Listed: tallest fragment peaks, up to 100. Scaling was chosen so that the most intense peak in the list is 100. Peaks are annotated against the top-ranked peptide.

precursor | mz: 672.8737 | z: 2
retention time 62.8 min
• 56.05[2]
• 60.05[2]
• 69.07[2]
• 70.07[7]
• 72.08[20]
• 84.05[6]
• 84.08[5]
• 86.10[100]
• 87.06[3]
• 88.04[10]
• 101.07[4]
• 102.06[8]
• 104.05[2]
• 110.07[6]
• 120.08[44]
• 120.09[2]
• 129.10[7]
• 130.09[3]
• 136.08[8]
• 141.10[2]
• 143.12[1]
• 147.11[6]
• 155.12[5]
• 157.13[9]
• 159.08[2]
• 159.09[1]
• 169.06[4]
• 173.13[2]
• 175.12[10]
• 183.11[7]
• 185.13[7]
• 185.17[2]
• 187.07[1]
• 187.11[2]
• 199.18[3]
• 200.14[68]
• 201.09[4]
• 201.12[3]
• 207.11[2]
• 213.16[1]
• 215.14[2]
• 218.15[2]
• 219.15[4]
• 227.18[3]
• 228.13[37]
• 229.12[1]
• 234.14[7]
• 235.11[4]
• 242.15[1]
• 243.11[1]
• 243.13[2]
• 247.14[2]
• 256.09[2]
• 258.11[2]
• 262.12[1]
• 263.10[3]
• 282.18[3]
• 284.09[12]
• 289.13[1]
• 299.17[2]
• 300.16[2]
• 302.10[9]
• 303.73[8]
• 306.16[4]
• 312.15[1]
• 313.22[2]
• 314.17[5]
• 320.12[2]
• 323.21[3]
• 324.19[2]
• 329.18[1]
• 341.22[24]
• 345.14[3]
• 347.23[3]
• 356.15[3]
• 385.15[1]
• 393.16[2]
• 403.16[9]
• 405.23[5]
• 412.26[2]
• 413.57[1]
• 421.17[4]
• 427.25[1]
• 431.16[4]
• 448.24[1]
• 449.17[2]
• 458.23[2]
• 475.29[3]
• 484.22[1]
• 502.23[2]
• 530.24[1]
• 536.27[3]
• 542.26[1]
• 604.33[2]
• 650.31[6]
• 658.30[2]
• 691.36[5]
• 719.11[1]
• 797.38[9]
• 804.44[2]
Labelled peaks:
147.11 y(1)
234.14 y(2)
347.23 y(3)
475.29 y(4)
604.33 y(5)
691.36 y(6)
804.44 y(7)
228.13 b(2)
341.22 b(3)
412.26 b(4)
129.10 y(1)-H2O
130.09 y(1)-NH3
323.21 b(3)-H2O
324.19 b(3)-NH3
87.06 a(1)
200.14 a(2)
313.22 a(3)
157.13 internal LA-CO
173.13 internal LS-CO
183.11 internal LS-H2O
185.13 internal LA
199.18 internal LL-CO
201.09 internal AE
201.12 internal LS
215.14 internal EL-CO
227.18 internal LL
242.15 internal QI
243.13 internal EL
258.11 internal EQ
314.17 internal LAE
329.18 internal QIS
345.14 internal SEQ
427.25 internal LLAE
458.23 internal LSEQ
60.05 S immonium
84.05 E-H2O immonium
84.08 K-NH3 immonium
86.10 L/I immonium
101.07 Q immonium
102.06 E immonium
Peptide candidates: {"NLLAELSEQISK": "99%"}
Precursor error: +2.4 ppm
Backbone bonds with an ion: 10 of 11
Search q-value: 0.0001
Protein's organism: Fructobacillus tropaeoli
Neutral mass: 1343.733 Da
Stretches of unproven order: N1-L2
Likely co-fragmented peptide: EGDFVFNMVMR [z=2] - y(1) 175.12, b(2) 187.07, b(3) 302.10, y(2) 306.16, y(3) 405.23, b(4) 449.17, y(4) 536.27, y(5) 650.31, y(6) 797.38

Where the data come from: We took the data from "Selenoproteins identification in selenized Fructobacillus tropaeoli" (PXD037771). The origin of the sample is Fructobacillus tropaeoli. Recorded for this sample: strain: CRL 2034; material: cell-free extract; medium: MRSf; time: 24 h growth; extract: size-exclusion chromatography selenium peak fraction, trypsin digest. Digestion protease: trypsin. Spectra were recorded on Q Exactive HF using HCD fragmentation.